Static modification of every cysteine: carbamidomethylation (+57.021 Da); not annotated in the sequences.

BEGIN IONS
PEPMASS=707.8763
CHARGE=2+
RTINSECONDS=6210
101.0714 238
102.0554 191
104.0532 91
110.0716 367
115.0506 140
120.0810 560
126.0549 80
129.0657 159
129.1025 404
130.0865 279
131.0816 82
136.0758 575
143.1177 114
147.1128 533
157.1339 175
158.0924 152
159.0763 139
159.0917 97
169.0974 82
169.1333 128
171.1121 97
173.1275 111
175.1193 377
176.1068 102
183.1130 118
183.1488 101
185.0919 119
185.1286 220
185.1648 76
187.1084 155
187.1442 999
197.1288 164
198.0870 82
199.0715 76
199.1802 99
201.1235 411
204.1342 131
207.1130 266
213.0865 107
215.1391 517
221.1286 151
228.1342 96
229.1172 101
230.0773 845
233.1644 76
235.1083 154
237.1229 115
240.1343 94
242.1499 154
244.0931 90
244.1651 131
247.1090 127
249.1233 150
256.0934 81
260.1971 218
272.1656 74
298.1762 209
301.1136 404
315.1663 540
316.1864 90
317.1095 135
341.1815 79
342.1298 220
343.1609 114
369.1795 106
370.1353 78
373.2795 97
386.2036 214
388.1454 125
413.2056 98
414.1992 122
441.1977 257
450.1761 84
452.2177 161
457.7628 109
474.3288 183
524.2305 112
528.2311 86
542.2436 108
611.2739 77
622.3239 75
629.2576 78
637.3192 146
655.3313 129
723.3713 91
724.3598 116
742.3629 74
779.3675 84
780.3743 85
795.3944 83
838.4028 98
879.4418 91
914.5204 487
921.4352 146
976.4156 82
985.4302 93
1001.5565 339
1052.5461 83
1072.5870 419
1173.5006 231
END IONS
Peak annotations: 147.1128 is y1, 260.1971 is y2, 373.2795 is y3, 474.3288 is y4, 914.5204 is y8, 457.7628 is y8 2+, 1001.5565 is y9, 1072.5870 is y10, 115.0506 is b2, 230.0773 is b3, 343.1609 is b4, 414.1992 is b5, 129.1025 is y1-H2O, 130.0865 is y1-NH3, 315.1663 is a4, 386.2036 is a5, 342.1298 is internal-PDE, 441.1977 is internal-PDEV, 542.2436 is internal-PDEVT, 655.3313 is internal-PDEVTL, 102.0554 is immonium E
Top candidate: GGDIASPDEVTLIK
Est. probability: 0.99
Lower-ranked matches: none found
Mods: none; Elemental formula: C61H103N15O23; Monoisotopic mass: 1413.7351 Da; Precursor error: +2.1 ppm; Bonds covered: 9 of 13; Protein match: Nuclear RNAi defective-3 protein (nrde-3, Q21691); Taxon: Caenorhabditis elegans
Another precursor seems to contribute: TLTIM[+15.9949]DTGIGM[+15.9949]TK (2+), giving 215.1391 is b2, 316.1864 is b3, 452.2177 is y4, 622.3239 is y6, 723.3713 is y7, 838.4028 is y8, 985.4302 is y9

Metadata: The study covers Caenorhabditis elegans and Homo sapiens. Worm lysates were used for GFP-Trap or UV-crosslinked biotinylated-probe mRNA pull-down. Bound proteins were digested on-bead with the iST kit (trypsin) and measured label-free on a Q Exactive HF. Peptides were produced with trypsin as the protease. Precursors were fragmented using HCD; instrument: Q Exactive HF.